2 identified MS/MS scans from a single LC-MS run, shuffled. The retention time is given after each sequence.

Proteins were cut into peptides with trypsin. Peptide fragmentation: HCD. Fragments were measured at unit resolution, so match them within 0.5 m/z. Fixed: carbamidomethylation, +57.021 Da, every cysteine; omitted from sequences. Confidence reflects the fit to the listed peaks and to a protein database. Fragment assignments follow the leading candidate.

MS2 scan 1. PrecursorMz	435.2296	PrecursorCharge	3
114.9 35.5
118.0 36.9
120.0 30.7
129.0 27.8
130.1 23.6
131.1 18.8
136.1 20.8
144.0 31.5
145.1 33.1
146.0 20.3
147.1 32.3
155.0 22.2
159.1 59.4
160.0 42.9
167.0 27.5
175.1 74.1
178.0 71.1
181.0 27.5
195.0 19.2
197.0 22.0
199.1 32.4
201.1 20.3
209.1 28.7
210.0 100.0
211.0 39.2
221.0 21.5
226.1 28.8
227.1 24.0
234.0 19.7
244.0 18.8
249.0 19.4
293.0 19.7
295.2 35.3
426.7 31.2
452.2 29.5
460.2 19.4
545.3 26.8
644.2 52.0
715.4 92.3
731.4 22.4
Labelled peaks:
715.4: y6+
175.1: y1+
644.2: y5+
295.2: b6++
426.7: y7++
452.2: b5+
226.1: b3+
209.1: y3++ or b3-NH3+
545.3: y4+
155.0: b2+
First choice: PGAPEHAVELQR (confident, 99%)
Retention time: 29.1 min

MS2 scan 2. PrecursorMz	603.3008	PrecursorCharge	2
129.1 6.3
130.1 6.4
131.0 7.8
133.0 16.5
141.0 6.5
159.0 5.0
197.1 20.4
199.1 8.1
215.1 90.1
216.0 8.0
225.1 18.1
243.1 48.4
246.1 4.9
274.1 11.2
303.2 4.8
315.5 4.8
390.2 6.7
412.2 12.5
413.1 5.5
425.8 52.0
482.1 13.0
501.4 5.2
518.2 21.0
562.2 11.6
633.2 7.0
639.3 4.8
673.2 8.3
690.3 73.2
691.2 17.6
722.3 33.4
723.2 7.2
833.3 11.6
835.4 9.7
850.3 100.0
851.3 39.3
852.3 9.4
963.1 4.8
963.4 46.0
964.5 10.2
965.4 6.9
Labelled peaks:
850.3: y7+
215.1: a2+
690.3: y6+
425.8: y7++
243.1: b2+
963.4: y8+
851.3: y7+ isotope
518.2: y4+
225.1: b2-H2O+
691.2: y6+ isotope
482.1: y8++
833.3: y7-NH3+
964.5: y8+ isotope
673.2: y6-NH3+
633.2: y5+
130.1: y1-NH3+
129.1: y1-H2O+
501.4: y4-NH3+
303.2: y2+
First choice: ELLCGDNTRK (confident, 99%)
Retention time: 36.9 min